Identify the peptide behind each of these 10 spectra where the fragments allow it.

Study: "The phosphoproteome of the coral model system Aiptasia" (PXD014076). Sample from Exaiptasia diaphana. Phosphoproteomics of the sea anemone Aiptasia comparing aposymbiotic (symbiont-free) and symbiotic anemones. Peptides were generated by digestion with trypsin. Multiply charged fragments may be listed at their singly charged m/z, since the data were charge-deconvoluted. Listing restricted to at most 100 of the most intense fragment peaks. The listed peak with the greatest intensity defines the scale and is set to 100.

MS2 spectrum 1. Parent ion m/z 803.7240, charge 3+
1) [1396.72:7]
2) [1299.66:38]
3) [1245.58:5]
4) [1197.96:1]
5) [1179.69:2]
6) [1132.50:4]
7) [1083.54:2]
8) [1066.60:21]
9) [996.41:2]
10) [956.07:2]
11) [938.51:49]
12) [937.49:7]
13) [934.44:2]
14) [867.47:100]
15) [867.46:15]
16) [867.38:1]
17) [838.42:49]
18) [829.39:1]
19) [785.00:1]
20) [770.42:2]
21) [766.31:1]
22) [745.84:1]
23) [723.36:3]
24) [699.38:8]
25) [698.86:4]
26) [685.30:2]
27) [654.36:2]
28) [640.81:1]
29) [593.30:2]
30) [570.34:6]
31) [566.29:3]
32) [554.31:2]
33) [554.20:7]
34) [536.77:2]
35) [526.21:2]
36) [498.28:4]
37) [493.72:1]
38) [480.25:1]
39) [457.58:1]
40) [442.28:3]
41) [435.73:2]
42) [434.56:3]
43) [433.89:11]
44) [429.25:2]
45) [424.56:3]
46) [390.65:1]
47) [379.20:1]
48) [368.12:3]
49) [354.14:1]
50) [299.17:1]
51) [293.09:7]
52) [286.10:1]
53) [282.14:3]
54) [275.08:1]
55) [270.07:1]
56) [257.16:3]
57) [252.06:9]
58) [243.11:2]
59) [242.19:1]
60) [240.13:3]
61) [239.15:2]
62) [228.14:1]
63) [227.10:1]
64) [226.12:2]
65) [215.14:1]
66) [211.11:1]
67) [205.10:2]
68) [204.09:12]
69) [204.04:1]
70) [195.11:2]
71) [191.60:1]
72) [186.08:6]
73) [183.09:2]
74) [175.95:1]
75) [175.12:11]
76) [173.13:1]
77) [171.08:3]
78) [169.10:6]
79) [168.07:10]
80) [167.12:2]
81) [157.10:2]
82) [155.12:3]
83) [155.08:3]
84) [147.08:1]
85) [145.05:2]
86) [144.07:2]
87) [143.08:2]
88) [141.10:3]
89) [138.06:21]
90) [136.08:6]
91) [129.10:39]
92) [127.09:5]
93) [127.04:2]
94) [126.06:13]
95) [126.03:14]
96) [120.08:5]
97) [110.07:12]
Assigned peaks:
b2-H2O++	120.08
y1	175.12
b2-H2O	239.15
b2-NH3	240.13
b2	257.16
y4	442.28
y5	570.34
y6	699.38
y7	770.42
b7-H2O	829.39
y8	867.47
b8	934.44
y9	938.51
y10	1066.60
b10-H3PO4	1132.50
y11	1179.69
b11-H3PO4	1245.58
Peptide: KQSNNQFSS(+79.97)EIKAPAEQPAVR
Chance of being right: 50%
Other contenders: KQS(+79.97)NNQFSSEIKAPAEQPAVR 40%; KQSNNQFS(+79.97)SEIKAPAEQPAVR 5%

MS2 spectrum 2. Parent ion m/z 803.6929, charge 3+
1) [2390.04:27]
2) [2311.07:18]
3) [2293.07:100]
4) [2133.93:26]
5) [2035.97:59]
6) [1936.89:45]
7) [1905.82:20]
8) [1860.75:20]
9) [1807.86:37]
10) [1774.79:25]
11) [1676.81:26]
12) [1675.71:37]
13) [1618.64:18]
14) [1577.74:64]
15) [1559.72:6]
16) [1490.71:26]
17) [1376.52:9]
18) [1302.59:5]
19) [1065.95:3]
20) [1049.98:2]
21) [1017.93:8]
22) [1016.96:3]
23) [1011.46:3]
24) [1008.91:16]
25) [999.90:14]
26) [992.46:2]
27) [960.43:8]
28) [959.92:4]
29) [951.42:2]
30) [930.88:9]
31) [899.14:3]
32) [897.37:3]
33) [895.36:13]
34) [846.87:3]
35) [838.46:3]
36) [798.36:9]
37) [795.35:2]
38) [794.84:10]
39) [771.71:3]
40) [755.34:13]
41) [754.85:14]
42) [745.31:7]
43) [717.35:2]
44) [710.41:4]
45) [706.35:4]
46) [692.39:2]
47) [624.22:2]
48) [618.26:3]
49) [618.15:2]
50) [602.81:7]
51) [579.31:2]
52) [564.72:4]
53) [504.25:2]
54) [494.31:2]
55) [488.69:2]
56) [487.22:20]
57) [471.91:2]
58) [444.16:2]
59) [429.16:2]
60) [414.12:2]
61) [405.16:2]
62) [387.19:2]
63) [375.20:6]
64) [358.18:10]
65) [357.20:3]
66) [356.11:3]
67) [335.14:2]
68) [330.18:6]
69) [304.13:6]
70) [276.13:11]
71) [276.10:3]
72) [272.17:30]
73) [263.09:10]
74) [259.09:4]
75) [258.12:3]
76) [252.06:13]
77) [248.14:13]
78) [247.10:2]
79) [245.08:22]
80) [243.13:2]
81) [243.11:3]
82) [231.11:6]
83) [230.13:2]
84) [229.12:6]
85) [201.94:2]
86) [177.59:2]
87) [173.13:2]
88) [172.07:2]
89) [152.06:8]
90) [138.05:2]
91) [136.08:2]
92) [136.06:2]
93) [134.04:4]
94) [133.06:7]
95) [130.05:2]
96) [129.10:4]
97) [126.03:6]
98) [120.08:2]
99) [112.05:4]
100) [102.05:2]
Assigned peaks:
imm. E	102.05
imm. F	120.08
int. GN	172.07
int. VE	229.12
a2	248.14
b2-H2O	258.12
y2	272.17
b2	276.13
b3-H2O	357.20
b3-NH3	358.18
b3	375.20
b4-NH3	487.22
b4	504.25
y11-H3PO4++	602.81
b5-NH3	618.26
y13-H3PO4++	717.35
y14++	794.84
y18++	1017.93
y11	1302.59
y14-H3PO4	1490.71
y15-H3PO4	1577.74
y15	1675.71
y16-H3PO4	1676.81
y16	1774.79
y17-H3PO4	1807.86
y17	1905.82
y18-H3PO4	1936.89
y19-H3PO4	2035.97
y19	2133.93
Peptide: QFVEMVSGNDSEVRPSAHS(+79.97)PR
Chance of being right: 80%
Other contenders: QFVEMVSGNDSEVRPS(+79.97)AHSPR 10%; QFVEMVSGNDS(+79.97)EVRPSAHSPR 5%

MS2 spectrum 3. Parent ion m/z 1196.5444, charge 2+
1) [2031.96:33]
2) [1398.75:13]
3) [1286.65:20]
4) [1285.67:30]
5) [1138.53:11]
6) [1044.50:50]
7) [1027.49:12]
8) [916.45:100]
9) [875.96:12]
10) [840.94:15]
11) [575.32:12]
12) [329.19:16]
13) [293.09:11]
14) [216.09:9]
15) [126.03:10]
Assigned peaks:
y3	329.19
y5	575.32
y15++	840.94
y8	916.45
y9-NH3	1027.49
y9	1044.50
y11	1285.67
y12	1398.75
y18	2031.96
Peptide: GDSTPSS(+79.97)PGQIQIQPEDFVGPR
Chance of being right: 65%
Other contenders: GDSTPS(+79.97)SPGQIQIQPEDFVGPR 15%

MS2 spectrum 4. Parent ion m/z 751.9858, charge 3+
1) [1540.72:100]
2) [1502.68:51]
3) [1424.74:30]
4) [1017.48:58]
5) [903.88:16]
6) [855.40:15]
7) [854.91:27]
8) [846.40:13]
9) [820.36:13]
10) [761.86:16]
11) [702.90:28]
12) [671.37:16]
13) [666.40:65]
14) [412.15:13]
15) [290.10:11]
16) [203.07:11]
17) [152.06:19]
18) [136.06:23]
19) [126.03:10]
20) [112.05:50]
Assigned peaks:
b2	203.07
b3	290.10
y6	666.40
y17-H3PO4++	854.91
y17++	903.88
y9	1017.48
y15-H3PO4	1540.72
Peptide: SDSSAPAPQTGS(+79.97)APSS(+79.97)PPPTVR
Chance of being right: 50%
Other contenders: SDSSAPAPQT(+79.97)GSAPSS(+79.97)PPPTVR 25%; SDSSAPAPQTGS(+79.97)APS(+79.97)SPPPTVR 5%

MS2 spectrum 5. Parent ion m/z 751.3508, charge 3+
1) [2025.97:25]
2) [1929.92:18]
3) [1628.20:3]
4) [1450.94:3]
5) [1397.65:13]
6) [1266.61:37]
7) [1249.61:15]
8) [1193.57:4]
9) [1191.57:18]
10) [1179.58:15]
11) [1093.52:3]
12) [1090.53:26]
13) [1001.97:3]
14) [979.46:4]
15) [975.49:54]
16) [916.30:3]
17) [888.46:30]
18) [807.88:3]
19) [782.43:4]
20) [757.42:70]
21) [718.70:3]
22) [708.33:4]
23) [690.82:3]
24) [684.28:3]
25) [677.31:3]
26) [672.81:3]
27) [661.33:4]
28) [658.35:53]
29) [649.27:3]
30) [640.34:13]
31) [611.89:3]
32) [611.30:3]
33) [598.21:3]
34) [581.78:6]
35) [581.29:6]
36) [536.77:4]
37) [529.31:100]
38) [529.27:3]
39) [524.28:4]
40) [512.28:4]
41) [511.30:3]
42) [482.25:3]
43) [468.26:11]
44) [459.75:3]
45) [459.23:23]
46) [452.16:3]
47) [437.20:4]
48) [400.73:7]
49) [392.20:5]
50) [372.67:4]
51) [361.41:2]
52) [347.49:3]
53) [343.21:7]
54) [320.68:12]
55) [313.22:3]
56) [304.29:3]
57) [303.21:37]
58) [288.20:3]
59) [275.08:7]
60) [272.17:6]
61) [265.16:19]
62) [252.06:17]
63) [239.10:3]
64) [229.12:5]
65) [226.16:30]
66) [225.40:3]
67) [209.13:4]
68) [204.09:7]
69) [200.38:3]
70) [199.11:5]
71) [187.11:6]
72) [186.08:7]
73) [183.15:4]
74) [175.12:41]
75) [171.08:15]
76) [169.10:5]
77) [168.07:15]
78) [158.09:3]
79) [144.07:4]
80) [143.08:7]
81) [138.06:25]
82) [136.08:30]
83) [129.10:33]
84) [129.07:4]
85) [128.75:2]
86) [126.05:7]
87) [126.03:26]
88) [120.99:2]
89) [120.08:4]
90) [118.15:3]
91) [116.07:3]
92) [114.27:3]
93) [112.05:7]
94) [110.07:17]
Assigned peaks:
imm. Y	136.08
y1-NH3	158.09
int. VS-H2O	169.10
y1	175.12
int. VS	187.11
b2-NH3	209.13
b2	226.16
int. VE	229.12
y4++	265.16
y2	303.21
y5-H2O++	320.68
b7-H3PO4++	400.73
b8-H3PO4++	482.25
y4-H2O	511.30
y4-NH3	512.28
y4	529.31
y5-H2O	640.34
y5	658.35
precursor-H3PO4+++	718.70
y6	757.42
y7	888.46
y8	975.49
y9	1090.53
b10-H3PO4	1179.58
y10	1191.57
b11-H3PO4	1266.61
b12-H3PO4	1397.65
y17-H3PO4	2025.97
Peptide: KPS(+79.97)RYVSYTDSMVEPEKR
Chance of being right: 55%
Other contenders: KPSRYVS(+79.97)YTDSMVEPEKR 45%

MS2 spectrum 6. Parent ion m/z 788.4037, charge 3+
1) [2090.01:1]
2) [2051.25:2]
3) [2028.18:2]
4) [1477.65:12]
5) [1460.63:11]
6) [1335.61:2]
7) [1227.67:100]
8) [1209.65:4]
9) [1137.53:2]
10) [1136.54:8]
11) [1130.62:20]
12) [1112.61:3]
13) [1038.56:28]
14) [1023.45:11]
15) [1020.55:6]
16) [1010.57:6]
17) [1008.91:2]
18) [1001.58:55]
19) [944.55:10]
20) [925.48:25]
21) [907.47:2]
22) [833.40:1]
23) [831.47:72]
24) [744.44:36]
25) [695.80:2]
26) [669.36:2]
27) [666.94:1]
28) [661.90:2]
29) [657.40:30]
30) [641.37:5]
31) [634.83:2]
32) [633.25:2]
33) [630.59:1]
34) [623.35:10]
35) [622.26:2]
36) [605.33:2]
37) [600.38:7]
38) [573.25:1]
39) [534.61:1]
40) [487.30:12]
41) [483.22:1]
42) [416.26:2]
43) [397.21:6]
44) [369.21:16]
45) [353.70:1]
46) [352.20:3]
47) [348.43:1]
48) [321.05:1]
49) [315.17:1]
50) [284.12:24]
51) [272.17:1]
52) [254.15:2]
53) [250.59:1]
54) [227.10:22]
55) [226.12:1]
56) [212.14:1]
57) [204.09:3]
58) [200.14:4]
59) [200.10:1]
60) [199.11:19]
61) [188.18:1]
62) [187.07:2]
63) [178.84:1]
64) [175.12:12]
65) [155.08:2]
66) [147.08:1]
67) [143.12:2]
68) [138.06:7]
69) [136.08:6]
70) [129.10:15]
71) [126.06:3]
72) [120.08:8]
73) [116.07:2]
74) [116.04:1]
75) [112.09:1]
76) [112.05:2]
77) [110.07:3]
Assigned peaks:
imm. R-NH3	112.09
int. PG	155.08
y1	175.12
int. EG	187.07
int. PE-CO	199.11
int. AQ	200.10
b2	200.14
int. PE	227.10
int. PGV	254.15
int. PEG	284.12
int. SGGL	315.17
int. GLPE	397.21
y3	416.26
y4	487.30
y5	600.38
y12-H2O++	605.33
b6	622.26
b7-H3PO4	623.35
y6	657.40
y7	744.44
y8	831.47
b11-H3PO4	925.48
y9	944.55
y10	1001.58
b11	1023.45
b12-H3PO4	1038.56
y11-H2O	1112.61
y11	1130.62
b12	1136.54
y12	1227.67
Peptide: KAST(+79.97)PGVTSGGLPEGLSSGLAQLR
Chance of being right: 40%
Other contenders: KAS(+79.97)TPGVTSGGLPEGLSSGLAQLR 35%; KASTPGVTS(+79.97)GGLPEGLSSGLAQLR 10%; KASTPGVT(+79.97)SGGLPEGLSSGLAQLR 10%

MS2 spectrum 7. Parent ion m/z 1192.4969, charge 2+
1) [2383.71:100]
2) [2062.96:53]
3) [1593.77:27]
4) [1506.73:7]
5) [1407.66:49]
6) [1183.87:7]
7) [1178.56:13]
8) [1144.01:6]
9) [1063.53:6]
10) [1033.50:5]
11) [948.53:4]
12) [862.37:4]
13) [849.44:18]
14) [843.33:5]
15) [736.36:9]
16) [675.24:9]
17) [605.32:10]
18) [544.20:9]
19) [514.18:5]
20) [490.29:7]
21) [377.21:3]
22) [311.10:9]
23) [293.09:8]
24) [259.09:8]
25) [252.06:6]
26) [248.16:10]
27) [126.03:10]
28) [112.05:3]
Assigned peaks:
y2	248.16
y3	377.21
y4	490.29
y5	605.32
y6	736.36
y7	849.44
y9	1063.53
y10	1178.56
y12	1407.66
y13	1506.73
y14	1593.77
Peptide: SSSSS(+79.97)SGMSVTQDDVLMDLETK
Chance of being right: 20%
Other contenders: SSSSSS(+79.97)GMSVTQDDVLMDLETK 15%; S(+79.97)SSSSSGMSVTQDDVLMDLETK 15%; SSSS(+79.97)SSGMSVTQDDVLMDLETK 15%

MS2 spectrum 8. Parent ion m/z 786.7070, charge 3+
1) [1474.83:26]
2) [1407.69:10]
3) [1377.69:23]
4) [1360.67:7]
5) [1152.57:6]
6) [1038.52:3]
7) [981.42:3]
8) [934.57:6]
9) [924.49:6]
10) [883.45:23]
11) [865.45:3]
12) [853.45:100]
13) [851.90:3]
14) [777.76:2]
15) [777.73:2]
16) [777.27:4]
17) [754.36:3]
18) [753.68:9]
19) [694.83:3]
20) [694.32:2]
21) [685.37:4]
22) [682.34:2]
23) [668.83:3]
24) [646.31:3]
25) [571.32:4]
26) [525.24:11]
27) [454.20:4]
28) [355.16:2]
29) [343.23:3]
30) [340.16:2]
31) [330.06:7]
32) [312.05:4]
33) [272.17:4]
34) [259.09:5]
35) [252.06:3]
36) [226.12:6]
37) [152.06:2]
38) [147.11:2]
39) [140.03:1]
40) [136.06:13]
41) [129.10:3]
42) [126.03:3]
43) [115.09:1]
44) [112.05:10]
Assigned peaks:
int. PQ	226.12
y2	272.17
int. PQN	340.16
int. PQNN	454.20
int. PQNNA	525.24
y5	571.32
b13-H3PO4++	668.83
y6	685.37
y8	853.45
b9-H3PO4	883.45
y9	924.49
b9	981.42
y10	1038.52
y11	1152.57
y13-NH3	1360.67
y13	1377.69
b14-H3PO4	1407.69
Peptide: S(+79.97)STASKPEIPQNNAPANGELPR
Chance of being right: 35%
Other contenders: SSTAS(+79.97)KPEIPQNNAPANGELPR 30%; SS(+79.97)TASKPEIPQNNAPANGELPR 15%; SST(+79.97)ASKPEIPQNNAPANGELPR 10%

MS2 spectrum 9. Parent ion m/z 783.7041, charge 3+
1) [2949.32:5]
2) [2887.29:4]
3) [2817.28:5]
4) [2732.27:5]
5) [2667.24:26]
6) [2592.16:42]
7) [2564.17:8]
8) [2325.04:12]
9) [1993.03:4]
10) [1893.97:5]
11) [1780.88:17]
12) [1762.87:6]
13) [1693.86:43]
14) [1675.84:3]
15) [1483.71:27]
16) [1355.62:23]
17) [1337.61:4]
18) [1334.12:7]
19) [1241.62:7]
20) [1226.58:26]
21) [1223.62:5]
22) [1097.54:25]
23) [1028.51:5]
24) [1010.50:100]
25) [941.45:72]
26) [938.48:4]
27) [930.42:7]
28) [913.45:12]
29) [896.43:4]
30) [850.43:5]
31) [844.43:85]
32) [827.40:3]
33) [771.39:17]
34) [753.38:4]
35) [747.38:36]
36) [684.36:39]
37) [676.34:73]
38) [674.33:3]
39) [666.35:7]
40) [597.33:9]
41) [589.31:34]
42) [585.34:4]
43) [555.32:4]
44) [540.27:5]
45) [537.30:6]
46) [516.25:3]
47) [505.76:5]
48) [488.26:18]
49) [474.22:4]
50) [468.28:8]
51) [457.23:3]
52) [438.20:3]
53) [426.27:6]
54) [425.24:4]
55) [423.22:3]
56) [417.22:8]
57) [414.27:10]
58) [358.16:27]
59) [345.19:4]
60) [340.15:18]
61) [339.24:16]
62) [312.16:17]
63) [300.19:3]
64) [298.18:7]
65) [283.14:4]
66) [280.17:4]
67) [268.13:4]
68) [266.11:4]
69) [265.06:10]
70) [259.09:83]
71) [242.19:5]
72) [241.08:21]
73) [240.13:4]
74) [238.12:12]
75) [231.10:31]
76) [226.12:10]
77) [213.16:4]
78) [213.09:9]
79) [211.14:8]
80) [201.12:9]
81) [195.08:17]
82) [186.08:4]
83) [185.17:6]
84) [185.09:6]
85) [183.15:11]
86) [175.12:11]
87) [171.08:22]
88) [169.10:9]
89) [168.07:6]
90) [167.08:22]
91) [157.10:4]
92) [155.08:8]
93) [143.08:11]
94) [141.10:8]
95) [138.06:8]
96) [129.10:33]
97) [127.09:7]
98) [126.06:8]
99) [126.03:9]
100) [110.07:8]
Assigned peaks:
int. PA-CO	141.10
int. SP-CO	157.10
int. SP-H2O	167.08
int. PA	169.10
y1	175.12
int. PL-CO	183.15
int. SP	185.09
int. VL-CO	185.17
int. LS	201.12
int. PL	211.14
int. VL	213.16
a2	231.10
b2-H2O	241.08
int. LK	242.19
b2	259.09
int. PS(+79.97)	265.06
int. LSP-H2O	280.17
int. LSP	298.18
int. VLS	300.19
int. PLK	339.24
b3-H2O	340.15
b3	358.16
y3	417.22
int. SPLK	426.27
y9-H3PO4++	457.23
int. PLKE	468.28
int. KEES	474.22
y4	488.26
y10-H3PO4++	505.76
b5-H2O	540.27
y5	589.31
int. PLKEE	597.33
y6	676.34
int. PLKEES	684.36
y7	747.38
y8-NH3	827.40
y8	844.43
y16++	896.43
y9-H3PO4	913.45
y10-H3PO4	1010.50
y11-H3PO4	1097.54
b11-H2O	1223.62
y12-H3PO4	1226.58
b11	1241.62
y13-H3PO4	1355.62
y14-H3PO4	1483.71
y16-H3PO4	1693.86
y17-H3PO4	1780.88
y18-H3PO4	1893.97
y19-H3PO4	1993.03
Peptide: EEVLSPLKEESPS(+79.97)PASTANQR
Chance of being right: 99%
Other contenders: none close

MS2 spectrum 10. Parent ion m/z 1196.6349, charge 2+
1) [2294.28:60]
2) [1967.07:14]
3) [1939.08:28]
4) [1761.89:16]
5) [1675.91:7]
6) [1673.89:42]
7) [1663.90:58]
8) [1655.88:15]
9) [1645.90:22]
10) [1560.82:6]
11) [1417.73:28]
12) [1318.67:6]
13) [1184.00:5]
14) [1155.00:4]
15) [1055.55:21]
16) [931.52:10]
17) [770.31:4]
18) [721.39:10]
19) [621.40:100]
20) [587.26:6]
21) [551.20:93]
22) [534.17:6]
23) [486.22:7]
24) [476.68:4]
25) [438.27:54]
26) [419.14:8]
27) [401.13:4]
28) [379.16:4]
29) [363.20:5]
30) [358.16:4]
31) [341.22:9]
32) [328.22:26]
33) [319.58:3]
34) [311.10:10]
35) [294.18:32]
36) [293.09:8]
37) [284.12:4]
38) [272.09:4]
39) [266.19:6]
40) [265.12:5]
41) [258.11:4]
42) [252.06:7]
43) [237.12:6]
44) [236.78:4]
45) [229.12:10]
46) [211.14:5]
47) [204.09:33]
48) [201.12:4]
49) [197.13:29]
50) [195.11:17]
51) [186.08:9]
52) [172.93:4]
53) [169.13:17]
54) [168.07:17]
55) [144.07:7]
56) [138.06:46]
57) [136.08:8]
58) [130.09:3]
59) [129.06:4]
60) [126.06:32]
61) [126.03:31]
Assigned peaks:
a2	201.12
b2	229.12
int. PPV	294.18
y3	328.22
b3	358.16
b4	486.22
y6	621.40
b9	1055.55
b12-H3PO4	1318.67
b15-H3PO4	1560.82
b16-H3PO4	1673.89
b19-H3PO4	1967.07
Peptide: DLEQISVNRPPS(+79.97)GGKLPPVPVI
Chance of being right: 90%
Other contenders: none close